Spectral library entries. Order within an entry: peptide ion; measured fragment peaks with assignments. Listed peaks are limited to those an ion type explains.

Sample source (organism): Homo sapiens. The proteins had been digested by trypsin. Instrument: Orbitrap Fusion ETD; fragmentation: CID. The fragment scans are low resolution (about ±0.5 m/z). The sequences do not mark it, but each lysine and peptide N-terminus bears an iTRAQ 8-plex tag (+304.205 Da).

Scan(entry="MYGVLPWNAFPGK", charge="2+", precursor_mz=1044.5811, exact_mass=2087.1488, mz_values=[436.31, 451.32, 599.32, 605.42, 606.43, 656.41, 727.44, 752.44, 753.47, 755.43, 756.45, 823.50, 824.54, 840.43, 868.51, 937.50, 965.51, 1035.55, 1151.59, 1152.63, 1203.69, 1220.69, 1221.67, 1265.64, 1266.70, 1333.74, 1334.76, 1336.67, 1337.67, 1455.77, 1483.77, 1484.77, 1489.86, 1490.83, 1652.86, 1653.87], intensity_values=[14, 5, 11, 56, 11, 11, 6, 11, 3, 46, 10, 9, 4, 6, 100, 7, 3, 5, 4, 3, 3, 85, 54, 6, 6, 26, 14, 10, 8, 3, 49, 32, 12, 9, 10, 12], label=["b1", "y1", "b2", "y3", "y3 13C", "b3", "a4", "y4", "y4 13C", "b4", "b4 13C", "y5", "y5 13C", "a5", "b5", "y6", "b6", "p-H2O++", "b7", "b7 13C", "y8-NH3", "y8", "y8 13C", "b8", "b8 13C", "y9", "y9 13C", "b9", "b9 13C", "a10", "b10", "b10 13C", "y11", "y11 13C", "y12", "y12 13C"])
P(correct): 99%